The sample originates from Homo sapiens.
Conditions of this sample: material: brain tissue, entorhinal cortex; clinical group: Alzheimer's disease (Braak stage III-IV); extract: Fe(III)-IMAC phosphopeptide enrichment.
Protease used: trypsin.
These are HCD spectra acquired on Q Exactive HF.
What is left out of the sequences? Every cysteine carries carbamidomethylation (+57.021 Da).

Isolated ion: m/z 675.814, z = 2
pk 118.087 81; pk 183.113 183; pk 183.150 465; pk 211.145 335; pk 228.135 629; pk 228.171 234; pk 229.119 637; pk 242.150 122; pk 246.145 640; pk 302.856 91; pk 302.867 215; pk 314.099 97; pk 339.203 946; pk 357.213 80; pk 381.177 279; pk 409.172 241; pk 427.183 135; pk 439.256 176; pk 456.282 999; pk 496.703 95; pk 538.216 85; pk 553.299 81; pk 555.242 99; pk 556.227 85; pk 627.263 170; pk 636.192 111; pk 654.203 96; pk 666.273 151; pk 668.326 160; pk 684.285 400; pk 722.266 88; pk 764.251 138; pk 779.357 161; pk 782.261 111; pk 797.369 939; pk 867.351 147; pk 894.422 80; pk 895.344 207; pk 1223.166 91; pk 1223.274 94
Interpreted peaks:
118.087  y1 +V
246.145  y2 +Q
456.282  y4 +PL
654.203  b5
782.261  b7 +AG
895.344  b8 +L
228.135  y2-H2O
229.119  y2-NH3
439.256  y4-NH3
314.099  b3-H3PO4
427.183  b4-H3PO4
556.227  b5-H3PO4
636.192  b5-H2O
627.263  b6-H3PO4
684.285  b7-H3PO4
764.251  b7-H2O
797.369  b8-H3PO4
894.422  b9-H3PO4
867.351  a8
183.150  LP-CO internal
211.145  LP internal
242.150  LQ internal
339.203  PLQ internal
Putative peptide: EDS[Phospho]LEAGLPLQV
Reliability: high
PTMs: phosphorylation on S3; Formula: C55H92N13O24P; Calculated monoisotopic mass: 1349.6116 Da; Backbone bonds with an ion: 5 of 11; From protein: Chromogranin-A (CHGA, P10645); Residues: 400-411; Protein's organism: Homo sapiens; Measured neutral mass: 1349.613 Da; Termini: one end was not made by the enzyme; Residues the ladder does not order: E1-E5, A6-G7, P9-L10